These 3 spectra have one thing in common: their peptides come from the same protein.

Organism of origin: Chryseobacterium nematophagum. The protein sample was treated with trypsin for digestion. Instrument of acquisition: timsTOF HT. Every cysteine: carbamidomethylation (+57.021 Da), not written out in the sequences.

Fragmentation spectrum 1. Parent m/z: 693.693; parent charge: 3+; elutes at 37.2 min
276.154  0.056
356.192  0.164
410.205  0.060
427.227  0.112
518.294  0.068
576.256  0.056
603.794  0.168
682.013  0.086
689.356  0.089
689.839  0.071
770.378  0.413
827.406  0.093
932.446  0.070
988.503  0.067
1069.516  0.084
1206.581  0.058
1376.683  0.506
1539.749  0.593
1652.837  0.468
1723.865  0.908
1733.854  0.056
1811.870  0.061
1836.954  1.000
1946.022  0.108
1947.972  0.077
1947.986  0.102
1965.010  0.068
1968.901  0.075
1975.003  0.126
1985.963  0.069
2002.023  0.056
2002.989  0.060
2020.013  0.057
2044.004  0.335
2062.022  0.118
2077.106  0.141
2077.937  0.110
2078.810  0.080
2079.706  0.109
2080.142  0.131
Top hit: NQLAIYGIHHLGDEEIQ[+0.9840]K
How sure: 0.95
Matched peaks: 1836.954 is y_16 | 1723.865 is y_15 | 1539.749 is y_13 | 1376.683 is y_12 | 1652.837 is y_14 | 770.378 is y_13^2+ | 603.794 is y_10^2+ | 356.192 is b_3 | 427.227 is b_4 | 1947.986 is y_17-17 | 1069.516 is y_9 | 932.446 is y_8 | 1965.010 is y_17 | 410.205 is b_4-17 | 1206.581 is y_10 | 276.154 is y_2

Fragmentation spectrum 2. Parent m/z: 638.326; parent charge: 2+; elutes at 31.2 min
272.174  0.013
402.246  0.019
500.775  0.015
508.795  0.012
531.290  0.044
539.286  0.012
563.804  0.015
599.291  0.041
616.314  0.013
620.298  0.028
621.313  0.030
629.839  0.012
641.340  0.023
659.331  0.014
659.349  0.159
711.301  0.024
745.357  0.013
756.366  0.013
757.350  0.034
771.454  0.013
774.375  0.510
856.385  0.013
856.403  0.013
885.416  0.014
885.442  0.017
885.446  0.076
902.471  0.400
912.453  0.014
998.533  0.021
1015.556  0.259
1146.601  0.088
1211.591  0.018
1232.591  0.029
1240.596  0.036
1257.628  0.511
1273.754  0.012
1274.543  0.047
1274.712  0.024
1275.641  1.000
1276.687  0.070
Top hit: EMLKDQEQVR
How sure: 0.99
Matched peaks: 1275.641 is precursor | 774.375 is y_6 | 902.471 is y_7 | 1015.556 is y_8 | 659.349 is y_5 | 1146.601 is y_9 | 531.290 is y_4 | 599.291 is b_5-18 | 757.350 is y_6-17 | 641.340 is y_5-18 | 998.533 is y_8-17 | 402.246 is y_3 | 885.442 is y_7-17 | 756.366 is y_6-18 | 856.385 is b_7-18 | 745.357 is b_6

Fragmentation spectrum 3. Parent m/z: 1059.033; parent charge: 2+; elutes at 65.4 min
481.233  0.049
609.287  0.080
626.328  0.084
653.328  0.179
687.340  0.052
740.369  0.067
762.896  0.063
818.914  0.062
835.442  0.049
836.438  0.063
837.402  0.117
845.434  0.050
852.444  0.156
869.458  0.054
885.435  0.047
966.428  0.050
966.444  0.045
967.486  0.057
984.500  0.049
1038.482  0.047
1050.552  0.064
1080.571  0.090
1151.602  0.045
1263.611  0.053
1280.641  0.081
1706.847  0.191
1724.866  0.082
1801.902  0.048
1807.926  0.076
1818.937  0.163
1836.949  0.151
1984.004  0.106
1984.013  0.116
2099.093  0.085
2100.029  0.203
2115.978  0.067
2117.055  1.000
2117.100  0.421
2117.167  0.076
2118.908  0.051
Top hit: VKDFYSLNLAELDQSLFD
How sure: 0.99
Matched peaks: 2117.055 is precursor | 1706.847 is b_15-17 | 653.328 is b_5 | 1818.937 is b_16-18 | 1836.949 is b_16 | 837.402 is y_7 | 1984.004 is b_17 | 1080.571 is b_9 | 1280.641 is b_11 | 609.287 is y_5 | 740.369 is b_6 | 818.914 is b_14^2+ | 967.486 is b_8 | 1263.611 is b_11-17 | 481.233 is y_4 | 835.442 is b_7-18 | 966.444 is y_8 | 1151.602 is b_10

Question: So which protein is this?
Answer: Trigger factor (D1631_06480, A0A3M7LB21).

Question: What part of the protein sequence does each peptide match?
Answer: VKDFYSLNLAELDQSLFD (245-262), NQLAIYGIHHLGDEEIQK (377-394), EMLKDQEQVR (398-407).

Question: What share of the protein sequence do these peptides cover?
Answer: The peptides include 46 of the 444 residues of the protein (10%).